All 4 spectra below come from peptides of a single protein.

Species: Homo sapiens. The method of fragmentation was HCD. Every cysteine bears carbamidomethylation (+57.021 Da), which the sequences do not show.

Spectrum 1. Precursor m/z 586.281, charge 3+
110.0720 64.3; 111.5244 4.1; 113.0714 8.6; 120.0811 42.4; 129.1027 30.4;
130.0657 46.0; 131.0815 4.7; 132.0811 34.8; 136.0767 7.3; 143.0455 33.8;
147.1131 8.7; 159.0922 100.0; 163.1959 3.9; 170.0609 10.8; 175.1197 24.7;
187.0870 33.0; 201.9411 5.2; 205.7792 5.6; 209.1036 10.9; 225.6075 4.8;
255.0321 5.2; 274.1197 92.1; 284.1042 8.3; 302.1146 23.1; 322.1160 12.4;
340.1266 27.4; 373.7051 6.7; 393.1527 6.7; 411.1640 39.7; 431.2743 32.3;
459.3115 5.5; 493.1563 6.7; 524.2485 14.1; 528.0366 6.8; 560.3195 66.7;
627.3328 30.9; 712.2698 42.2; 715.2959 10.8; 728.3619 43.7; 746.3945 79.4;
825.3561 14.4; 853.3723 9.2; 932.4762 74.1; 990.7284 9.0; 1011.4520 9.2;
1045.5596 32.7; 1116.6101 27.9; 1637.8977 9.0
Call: DWSDHAIWWEQKR
Posterior probability: 0.99
Peak annotations: 159.09 is imm W; 274.12 is a2; 746.39 is y5; 932.48 is y6; 560.32 is y4; 110.07 is imm H; 728.36 is y11 2+; 712.27 is b6; 411.16 is int. SDHA; 1045.56 is y7; 431.27 is y3; 627.33 is y9 2+; 1116.61 is y8; 340.13 is int. SDH; 175.12 is y1; 302.11 is b2; 825.36 is b7; 322.12 is int. SDH-H2O; 209.10 is int. HA; 284.10 is b2-H2O; 373.71 is y5 2+

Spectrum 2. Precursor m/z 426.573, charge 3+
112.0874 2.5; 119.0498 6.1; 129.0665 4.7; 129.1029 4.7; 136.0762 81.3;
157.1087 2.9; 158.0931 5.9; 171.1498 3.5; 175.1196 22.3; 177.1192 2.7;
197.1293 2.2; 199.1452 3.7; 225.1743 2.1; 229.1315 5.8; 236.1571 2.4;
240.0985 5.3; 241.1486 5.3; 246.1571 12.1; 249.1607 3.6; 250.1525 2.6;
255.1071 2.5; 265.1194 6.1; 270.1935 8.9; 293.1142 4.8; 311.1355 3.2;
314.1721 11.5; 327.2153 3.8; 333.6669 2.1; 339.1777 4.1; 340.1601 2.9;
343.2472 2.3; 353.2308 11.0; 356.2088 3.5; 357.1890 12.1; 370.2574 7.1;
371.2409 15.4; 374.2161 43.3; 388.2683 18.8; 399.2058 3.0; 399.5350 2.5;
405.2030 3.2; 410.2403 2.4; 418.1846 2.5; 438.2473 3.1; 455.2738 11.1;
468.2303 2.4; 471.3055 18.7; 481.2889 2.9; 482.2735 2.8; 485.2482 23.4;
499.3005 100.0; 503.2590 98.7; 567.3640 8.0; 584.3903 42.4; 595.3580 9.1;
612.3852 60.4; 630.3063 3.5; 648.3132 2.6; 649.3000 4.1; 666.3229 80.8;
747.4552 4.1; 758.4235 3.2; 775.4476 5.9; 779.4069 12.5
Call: RLTQLYEQAR
Posterior probability: 0.99
Peak annotations: 499.30 is b4; 503.26 is y4; 136.08 is imm Y; 666.32 is y5; 612.39 is b5; 374.22 is y3; 584.39 is a5; 485.25 is y4-H2O; 175.12 is y1; 471.31 is a4; 371.24 is b3; 779.41 is y6; 357.19 is y3-NH3; 246.16 is y2; 353.23 is b3-H2O; 595.36 is b5-NH3; 270.19 is b2; 265.12 is int. YE-CO; 158.09 is y1-NH3; 775.45 is b6; 229.13 is y2-NH3; 241.15 is b4-H2O 2+; 293.11 is int. YE; 649.30 is y5-NH3; 747.46 is a6; 758.42 is b6-NH3; 157.11 is y1-H2O; 481.29 is b4-H2O; 482.27 is b4-NH3; 177.12 is b3-H2O 2+; 648.31 is y5-H2O; 250.15 is b4 2+; 112.09 is imm R-NH3; 343.25 is a3; 333.67 is y5 2+

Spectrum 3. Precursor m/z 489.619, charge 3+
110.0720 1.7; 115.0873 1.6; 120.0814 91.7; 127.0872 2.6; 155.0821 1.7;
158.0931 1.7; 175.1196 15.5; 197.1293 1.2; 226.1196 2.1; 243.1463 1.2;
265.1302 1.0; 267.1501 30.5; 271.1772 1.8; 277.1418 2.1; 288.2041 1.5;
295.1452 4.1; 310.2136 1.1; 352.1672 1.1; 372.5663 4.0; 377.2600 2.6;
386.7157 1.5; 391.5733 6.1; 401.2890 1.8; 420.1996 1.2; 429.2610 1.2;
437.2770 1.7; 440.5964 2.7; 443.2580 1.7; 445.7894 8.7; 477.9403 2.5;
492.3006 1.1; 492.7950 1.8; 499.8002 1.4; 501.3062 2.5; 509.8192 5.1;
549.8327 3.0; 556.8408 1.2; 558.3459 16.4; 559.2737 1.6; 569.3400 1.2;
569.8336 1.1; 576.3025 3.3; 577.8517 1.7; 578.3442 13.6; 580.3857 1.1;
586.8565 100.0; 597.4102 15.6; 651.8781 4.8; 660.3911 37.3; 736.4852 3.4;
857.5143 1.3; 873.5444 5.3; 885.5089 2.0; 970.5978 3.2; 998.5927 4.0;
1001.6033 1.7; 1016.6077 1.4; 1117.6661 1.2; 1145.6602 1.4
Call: FFGPQHRPVILR
Posterior probability: 0.99
Peak annotations: 586.86 is y10 2+; 120.08 is imm F; 660.39 is y11 2+; 267.15 is a2; 558.35 is y9 2+; 597.41 is y5; 175.12 is y1; 578.34 is y10-NH3 2+; 445.79 is y7 2+; 391.57 is y10 3+; 873.54 is y7-NH3; 509.82 is y8 2+; 651.88 is y11-NH3 2+; 295.15 is b2; 372.57 is y9 3+; 736.49 is y6-NH3; 549.83 is y9-NH3 2+; 440.60 is y11 3+; 127.09 is int. GP-CO; 377.26 is y6 2+; 501.31 is y8-NH3 2+; 226.12 is int. PQ; 271.18 is y2-NH3; 401.29 is y3; 437.28 is y7-NH3 2+; 1001.60 is y8-NH3; 158.09 is y1-NH3; 110.07 is imm H; 155.08 is int. GP; 559.27 is b5-H2O; 288.20 is y2; 420.20 is int. GPQH; 197.13 is int. PV; 352.17 is b3; 580.39 is y5-NH3; 310.21 is int. PVI

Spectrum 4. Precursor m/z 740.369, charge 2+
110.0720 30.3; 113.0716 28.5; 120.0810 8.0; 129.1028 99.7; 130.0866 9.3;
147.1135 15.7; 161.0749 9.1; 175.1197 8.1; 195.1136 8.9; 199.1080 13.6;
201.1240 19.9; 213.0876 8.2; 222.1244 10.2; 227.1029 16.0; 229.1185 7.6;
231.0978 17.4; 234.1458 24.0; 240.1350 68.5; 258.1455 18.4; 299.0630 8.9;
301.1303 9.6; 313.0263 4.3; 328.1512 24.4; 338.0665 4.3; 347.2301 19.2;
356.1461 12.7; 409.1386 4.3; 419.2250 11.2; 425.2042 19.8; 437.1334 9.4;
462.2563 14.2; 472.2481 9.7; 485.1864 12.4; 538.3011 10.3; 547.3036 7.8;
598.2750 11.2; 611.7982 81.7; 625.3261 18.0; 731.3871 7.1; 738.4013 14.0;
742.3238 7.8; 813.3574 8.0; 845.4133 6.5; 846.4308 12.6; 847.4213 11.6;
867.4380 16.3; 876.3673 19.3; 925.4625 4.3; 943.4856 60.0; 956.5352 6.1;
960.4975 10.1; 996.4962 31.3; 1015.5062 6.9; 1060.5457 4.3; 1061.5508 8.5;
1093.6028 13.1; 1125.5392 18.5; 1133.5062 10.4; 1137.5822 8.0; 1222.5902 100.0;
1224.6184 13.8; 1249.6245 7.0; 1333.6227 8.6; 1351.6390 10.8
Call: KEPEEELYDLSK
Posterior probability: 0.99
Peak annotations: 1222.59 is y10; 129.10 is y1-H2O; 611.80 is y10 2+; 240.14 is b2-H2O; 996.50 is y8; 234.15 is y2; 201.12 is int. LS; 347.23 is y3; 1125.54 is y9; 258.15 is b2; 625.33 is y5; 867.44 is y7; 227.10 is int. EP; 147.11 is y1; 462.26 is y4; 738.40 is y6; 199.11 is int. EP-CO; 356.15 is int. EPE; 485.19 is int. EPEE; 598.28 is int. PEEEL; 1351.64 is y11; 1133.51 is b9; 130.09 is y1-NH3; 1333.62 is b11; 742.32 is b6; 229.12 is int. DL

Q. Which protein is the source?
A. Fermitin family homolog 3 (FERMT3, Q86UX7).

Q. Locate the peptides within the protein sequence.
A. DWSDHAIWWEQKR (58-70), FFGPQHRPVILR (92-103), KEPEEELYDLSK (155-166), RLTQLYEQAR (267-276).

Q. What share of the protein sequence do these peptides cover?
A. 47 of 667 residues covered (7%).